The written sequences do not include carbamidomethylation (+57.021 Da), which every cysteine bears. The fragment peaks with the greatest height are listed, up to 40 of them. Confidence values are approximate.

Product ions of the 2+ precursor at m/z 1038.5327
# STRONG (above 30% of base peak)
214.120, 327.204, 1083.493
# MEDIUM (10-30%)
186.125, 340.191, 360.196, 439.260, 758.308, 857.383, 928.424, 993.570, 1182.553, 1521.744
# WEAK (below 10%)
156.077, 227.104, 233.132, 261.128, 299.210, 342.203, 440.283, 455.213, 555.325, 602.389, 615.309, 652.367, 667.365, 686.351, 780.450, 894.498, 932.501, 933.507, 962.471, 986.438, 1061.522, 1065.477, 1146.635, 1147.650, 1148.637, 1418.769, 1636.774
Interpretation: NVLLDPQ[+0.9840]LVPGGGASEMAVAH
Confidence in the match: 99%
PTMs: deamidation on Q7
Molecular formula: C90H146N24O30S
Precursor mass error: +7.3 ppm
Explained intensity: 72%
Bonds covered: 10 of 20
Protein's organism: Homo sapiens
Observed mass: 2075.051 Da
Order taken from the database: N1-V2, Q7-L8, G12-A20
Ion assignments:
- 1083.493: y12
- 327.204: b3
- 214.120: b2
- 186.125: a2
- 1521.744: y16
- 340.191: PQ[+0.9840]L internal
- 993.570: b9
- 439.260: LLDP internal
- 1182.553: y13
- 555.325: b5
- 342.203: LLD internal
- 227.104: PQ[+0.9840] internal
- 652.367: b6
- 1636.774: y17
- 1065.477: y12-18
- 1147.650: b11
- 986.438: y11
- 894.498: b8
- 299.210: a3
- 440.283: b4
- 455.213: LDPQ[+0.9840] internal
- 156.077: y1

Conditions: Sampled organism(s): Homo sapiens. Fragmentation was carried out by HCD.